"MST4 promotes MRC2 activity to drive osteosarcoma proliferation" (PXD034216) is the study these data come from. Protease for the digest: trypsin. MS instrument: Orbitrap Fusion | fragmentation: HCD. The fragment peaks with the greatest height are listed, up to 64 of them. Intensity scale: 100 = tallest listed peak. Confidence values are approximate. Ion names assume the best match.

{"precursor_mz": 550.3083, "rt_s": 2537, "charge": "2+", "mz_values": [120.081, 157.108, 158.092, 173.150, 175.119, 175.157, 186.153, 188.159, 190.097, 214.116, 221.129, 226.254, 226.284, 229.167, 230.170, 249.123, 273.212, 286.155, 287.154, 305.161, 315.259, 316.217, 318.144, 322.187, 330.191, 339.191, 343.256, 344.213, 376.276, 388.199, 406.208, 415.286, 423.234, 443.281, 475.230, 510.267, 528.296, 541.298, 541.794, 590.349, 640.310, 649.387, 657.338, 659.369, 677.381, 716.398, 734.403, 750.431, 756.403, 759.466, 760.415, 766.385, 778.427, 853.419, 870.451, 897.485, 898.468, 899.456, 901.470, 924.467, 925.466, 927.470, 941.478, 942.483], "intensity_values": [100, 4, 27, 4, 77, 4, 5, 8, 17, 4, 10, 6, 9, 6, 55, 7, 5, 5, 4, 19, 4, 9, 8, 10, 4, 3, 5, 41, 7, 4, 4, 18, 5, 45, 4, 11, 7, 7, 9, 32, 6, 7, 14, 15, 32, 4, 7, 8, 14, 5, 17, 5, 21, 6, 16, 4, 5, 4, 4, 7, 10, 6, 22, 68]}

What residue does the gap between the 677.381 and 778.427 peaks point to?
For a gap of 101.046, the match is threonine (T), with residue mass 101.048.

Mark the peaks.
mz,ion
175.119,y1+ +R
322.187,y2+ +F
423.234,y3+ +T
510.267,y4+ +S
657.338,y5+ +F
756.403,y6+ +V
344.213,b1+ +[TMT6plex]-N
443.281,b2+ +V
590.349,b3+ +F
677.381,b4+ +S
778.427,b5+ +T
157.108,y1-H2O+
158.092,y1-NH3+
305.161,y2-NH3+
406.208,y3-NH3+
640.310,y5-NH3+
659.369,b4-H2O+
760.415,b5-H2O+
316.217,a1+
415.286,a2+
649.387,a4+
750.431,a5+
541.298,p-H2O++
541.794,p-NH3++
221.129,int(TF-CO)
249.123,int(TF)
120.081,immonium F
230.170,whole tag

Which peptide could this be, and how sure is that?
[TMT6plex]-NVFSTFR (99%)

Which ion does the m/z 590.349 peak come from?
The ion b3+ accounts for m/z 590.349: the first 3 residues (NVF), charge 1+.

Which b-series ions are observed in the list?
b1, b2, b3, b4 and b5.

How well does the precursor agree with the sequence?
Computed m/z 550.3085, giving -0.4 ppm error.